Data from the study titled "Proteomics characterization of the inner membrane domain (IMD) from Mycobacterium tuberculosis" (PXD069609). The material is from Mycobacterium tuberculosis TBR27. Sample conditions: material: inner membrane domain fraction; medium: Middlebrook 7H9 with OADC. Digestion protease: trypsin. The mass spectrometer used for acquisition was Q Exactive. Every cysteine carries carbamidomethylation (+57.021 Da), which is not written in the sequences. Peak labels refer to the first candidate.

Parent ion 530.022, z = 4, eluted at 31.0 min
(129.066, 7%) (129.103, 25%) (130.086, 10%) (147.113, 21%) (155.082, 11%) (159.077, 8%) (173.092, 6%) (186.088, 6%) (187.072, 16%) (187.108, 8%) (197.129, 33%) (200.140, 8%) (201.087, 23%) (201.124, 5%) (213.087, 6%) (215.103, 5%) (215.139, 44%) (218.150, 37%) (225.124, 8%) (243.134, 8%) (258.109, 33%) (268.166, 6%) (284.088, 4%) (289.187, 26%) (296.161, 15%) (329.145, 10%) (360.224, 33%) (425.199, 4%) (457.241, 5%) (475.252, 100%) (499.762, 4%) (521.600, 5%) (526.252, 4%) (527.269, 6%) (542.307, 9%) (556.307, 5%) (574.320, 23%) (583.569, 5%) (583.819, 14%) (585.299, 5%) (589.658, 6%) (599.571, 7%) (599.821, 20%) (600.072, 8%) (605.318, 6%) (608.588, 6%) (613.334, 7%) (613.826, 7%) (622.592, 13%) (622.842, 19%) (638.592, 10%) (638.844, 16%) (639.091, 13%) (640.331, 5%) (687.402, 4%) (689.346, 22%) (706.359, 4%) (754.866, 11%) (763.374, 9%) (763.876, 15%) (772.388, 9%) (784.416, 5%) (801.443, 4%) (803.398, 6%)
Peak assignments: y1 +K (147.113), y2 +A (218.150), y3 +A (289.187), y4 +A (360.224), y5 +D (475.252), y6 +V (574.320), y7 +D (689.346), y8 +N (803.398), b2 +EI (243.134), b14²⁺ (772.388), y1-H2O (129.103), y1-NH3 (130.086), y2-H2O (200.140), y2-NH3 (201.124), y5-H2O (457.241), y6-H2O (556.307), b2-H2O (225.124), b3-H2O (296.161), b5-H2O (526.252), b9-H2O²⁺ (499.762), b13-NH3²⁺ (706.359), b14-H2O²⁺ (763.374), b14-NH3²⁺ (763.876), a2 (215.139), internal-DA-CO (159.077), internal-AE-CO (173.092), internal-NA (186.088), internal-DA (187.072), internal-DV-CO (187.108), internal-AE (201.087), internal-DV (215.103), internal-DAA (258.109), internal-NDV (329.145)
Best candidate: EIAETKKTDLNANDVDAAAK, very likely
PTMs: none | Backbone bonds with an ion: 9 of 19 | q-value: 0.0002 | Protein: Large ribosomal subunit protein uL11 (rplK, P9WHE5) | Species: Mycobacterium tuberculosis | Measured neutral mass: 2116.059 Da | Residues the ladder does not order: E1-I2, A3-A12